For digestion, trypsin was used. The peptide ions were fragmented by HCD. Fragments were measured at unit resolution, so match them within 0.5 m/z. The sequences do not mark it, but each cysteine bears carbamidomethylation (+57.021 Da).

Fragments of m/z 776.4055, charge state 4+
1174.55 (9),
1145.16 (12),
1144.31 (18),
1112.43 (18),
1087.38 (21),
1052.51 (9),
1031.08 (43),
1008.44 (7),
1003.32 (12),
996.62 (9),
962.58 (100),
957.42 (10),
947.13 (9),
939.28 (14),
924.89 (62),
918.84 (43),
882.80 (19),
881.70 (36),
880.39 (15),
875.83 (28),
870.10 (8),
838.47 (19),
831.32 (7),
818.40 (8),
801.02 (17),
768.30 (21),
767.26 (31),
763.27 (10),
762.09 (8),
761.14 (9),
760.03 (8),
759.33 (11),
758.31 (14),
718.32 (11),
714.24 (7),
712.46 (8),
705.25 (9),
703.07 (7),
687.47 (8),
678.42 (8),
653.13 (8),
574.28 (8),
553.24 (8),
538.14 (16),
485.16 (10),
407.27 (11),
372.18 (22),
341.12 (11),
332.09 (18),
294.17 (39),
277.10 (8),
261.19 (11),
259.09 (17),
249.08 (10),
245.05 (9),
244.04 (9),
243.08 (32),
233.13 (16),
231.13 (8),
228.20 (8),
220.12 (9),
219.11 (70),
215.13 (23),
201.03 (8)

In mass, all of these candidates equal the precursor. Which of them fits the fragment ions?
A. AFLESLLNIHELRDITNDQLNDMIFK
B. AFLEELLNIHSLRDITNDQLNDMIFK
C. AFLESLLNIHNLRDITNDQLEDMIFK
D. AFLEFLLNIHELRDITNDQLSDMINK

The answer is B, AFLEELLNIHSLRDITNDQLNDMIFK.

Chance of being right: 0.99
Fragment annotation: {"201.03": "b2-H2O", "219.11": "b2", "277.10": "y2-NH3", "294.17": "y2", "332.09": "b3", "407.27": "y3", "538.14": "y4", "653.13": "y5", "687.47": "y17+++", "703.07": "b6", "760.03": "b13-H2O++", "763.27": "y19+++", "767.26": "y6", "801.02": "y20+++", "880.39": "y7", "881.70": "y22+++", "918.84": "y15++", "1008.44": "y8", "1087.38": "y18++", "1112.43": "b19++", "1144.31": "y19++"}